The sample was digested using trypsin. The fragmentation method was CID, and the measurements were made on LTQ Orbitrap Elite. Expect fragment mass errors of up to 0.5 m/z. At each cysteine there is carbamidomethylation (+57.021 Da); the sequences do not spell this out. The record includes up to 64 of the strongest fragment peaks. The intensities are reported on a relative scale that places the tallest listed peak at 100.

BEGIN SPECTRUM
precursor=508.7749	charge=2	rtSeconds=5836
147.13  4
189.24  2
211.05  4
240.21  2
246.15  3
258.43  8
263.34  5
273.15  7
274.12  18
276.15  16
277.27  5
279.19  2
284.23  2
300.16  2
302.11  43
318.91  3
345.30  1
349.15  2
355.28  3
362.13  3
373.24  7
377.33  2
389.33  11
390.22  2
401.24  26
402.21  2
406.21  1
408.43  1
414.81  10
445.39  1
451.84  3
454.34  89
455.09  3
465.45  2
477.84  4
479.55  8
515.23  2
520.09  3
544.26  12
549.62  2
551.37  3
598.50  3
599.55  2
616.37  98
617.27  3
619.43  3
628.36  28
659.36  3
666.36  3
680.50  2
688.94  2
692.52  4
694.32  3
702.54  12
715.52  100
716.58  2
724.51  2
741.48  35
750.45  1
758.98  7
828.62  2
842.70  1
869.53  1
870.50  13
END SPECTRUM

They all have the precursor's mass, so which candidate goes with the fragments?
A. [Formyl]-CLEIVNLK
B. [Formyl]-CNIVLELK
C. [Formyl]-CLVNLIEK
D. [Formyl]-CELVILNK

Option: C; peptide: [Formyl]-CLVNLIEK. Matches among the b and y ions: 8 for A, 8 for B, 14 for C and 5 for D.

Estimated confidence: fairly confident, 90%
Ion assignments:
147.13 → y1
274.12 → a2
276.15 → y2
302.11 → b2
373.24 → a3
389.33 → y3
390.22 → y3 isotope
401.24 → b3
402.21 → b3 isotope
414.81 → y7^2+
515.23 → b4
598.50 → y5-H2O
616.37 → y5
617.27 → y5 isotope
628.36 → b5
715.52 → y6
716.58 → y6 isotope
724.51 → b6-NH3
741.48 → b6
828.62 → y7
870.50 → b7